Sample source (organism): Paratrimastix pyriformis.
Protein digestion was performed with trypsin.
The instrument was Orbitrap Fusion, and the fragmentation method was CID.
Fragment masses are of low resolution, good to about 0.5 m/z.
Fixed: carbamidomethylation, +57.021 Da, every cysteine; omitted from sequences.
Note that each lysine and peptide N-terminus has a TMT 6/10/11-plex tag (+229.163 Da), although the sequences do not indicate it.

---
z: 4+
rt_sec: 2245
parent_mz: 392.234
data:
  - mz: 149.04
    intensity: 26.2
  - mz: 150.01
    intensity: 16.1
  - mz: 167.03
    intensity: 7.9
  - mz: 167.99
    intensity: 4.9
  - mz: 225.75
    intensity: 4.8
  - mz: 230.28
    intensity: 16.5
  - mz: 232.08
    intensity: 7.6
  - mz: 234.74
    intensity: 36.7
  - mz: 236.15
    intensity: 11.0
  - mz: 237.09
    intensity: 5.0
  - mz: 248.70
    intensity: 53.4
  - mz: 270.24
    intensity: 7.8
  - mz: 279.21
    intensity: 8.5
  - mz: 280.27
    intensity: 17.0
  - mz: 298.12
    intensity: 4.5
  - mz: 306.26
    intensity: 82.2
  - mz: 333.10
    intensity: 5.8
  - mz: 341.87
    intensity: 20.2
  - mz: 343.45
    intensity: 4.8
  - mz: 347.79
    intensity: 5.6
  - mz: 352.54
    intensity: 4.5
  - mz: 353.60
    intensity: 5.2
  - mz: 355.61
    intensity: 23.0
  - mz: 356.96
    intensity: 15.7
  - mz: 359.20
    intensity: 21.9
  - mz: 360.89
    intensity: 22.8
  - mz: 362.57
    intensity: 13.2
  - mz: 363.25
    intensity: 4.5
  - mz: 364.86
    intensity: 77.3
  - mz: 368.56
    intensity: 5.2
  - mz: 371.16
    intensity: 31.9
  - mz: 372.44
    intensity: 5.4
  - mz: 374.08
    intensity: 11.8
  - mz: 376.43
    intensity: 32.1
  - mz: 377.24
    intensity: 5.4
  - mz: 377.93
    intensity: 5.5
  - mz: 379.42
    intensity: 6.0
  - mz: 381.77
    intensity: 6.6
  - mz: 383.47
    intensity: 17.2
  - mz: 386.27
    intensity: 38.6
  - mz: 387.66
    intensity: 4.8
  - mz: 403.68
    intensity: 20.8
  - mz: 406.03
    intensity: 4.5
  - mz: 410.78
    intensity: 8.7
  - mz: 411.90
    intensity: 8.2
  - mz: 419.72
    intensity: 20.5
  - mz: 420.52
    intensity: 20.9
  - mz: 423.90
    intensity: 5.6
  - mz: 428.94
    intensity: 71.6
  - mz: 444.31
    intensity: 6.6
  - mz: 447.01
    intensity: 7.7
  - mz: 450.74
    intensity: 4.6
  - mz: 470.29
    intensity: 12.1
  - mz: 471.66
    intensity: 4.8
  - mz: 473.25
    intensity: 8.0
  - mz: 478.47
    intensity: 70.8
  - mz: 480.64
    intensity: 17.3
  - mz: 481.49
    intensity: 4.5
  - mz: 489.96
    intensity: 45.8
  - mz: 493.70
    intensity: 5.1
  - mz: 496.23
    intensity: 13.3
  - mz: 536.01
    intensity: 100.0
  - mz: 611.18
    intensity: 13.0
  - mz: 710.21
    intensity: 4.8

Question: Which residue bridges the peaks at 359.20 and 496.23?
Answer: The gap equals 137.03 and corresponds to histidine (H), which has a residue mass of 137.06.

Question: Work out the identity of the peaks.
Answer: 376.43 [y1]; 364.86 [y4 2+]; 428.94 [y5 2+]; 478.47 [y6 2+]; 536.01 [y7 2+]; 359.20 [b1]; 496.23 [b2]; 248.70 [b2 2+]; 611.18 [b3]; 306.26 [b3 2+]; 355.61 [b4 2+]; 419.72 [b5 2+]; 410.78 [b5-H2O 2+]; 377.24 [y1 13C]

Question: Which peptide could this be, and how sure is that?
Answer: EHDVQPVRK, probability 99%

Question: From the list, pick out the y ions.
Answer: y1, y4, y5, y6 and y7.

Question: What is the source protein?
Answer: B-box zinc finger family protein (PAPYR_10271, A0ABQ8UBB8), residues 271 to 279.

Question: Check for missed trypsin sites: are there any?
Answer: The missed-cleavage count is 1, with no cut after R8.